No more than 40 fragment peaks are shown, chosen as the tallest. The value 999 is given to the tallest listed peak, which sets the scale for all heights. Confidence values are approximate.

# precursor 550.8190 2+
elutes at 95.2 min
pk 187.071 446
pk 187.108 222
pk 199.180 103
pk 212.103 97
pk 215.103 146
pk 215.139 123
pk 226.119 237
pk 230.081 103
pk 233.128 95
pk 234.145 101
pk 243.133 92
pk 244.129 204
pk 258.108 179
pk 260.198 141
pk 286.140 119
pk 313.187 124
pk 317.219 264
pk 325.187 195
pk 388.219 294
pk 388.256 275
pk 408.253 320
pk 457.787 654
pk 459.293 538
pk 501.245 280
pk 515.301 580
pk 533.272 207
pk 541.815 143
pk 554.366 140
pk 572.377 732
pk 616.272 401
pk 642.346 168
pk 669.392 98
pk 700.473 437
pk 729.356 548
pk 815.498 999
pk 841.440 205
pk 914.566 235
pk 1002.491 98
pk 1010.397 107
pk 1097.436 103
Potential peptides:
- ADVDKLAAGLK - 99%
Elemental formula: C48H85N13O16
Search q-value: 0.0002
Protein: Large ribosomal subunit protein uL10 (rplJ, Q8KG17)
Organism: Chlorobaculum tepidum
Order not shown by the fragments: L10-K11
Fragment ions: 187.07 b2, 187.11 internal-DV-CO, 215.10 internal-DV, 244.13 internal-DK, 260.20 y2, 286.14 b3, 313.19 internal-LAAG, 317.22 y3, 388.26 y4, 408.25 y8 2+, 457.79 y9 2+, 459.29 y5, 515.30 y10 2+, 541.82 p-H2O 2+, 572.38 y6, 642.35 b6, 700.47 y7, 815.50 y8, 841.44 b9, 914.57 y9

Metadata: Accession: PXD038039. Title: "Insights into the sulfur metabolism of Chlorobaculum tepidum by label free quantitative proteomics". The sample material stems from Chlorobaculum tepidum TLS. The sample: material: whole cell lysate; time: 40 hours post incubation. Protease: trypsin. Fragmentation was done with HCD.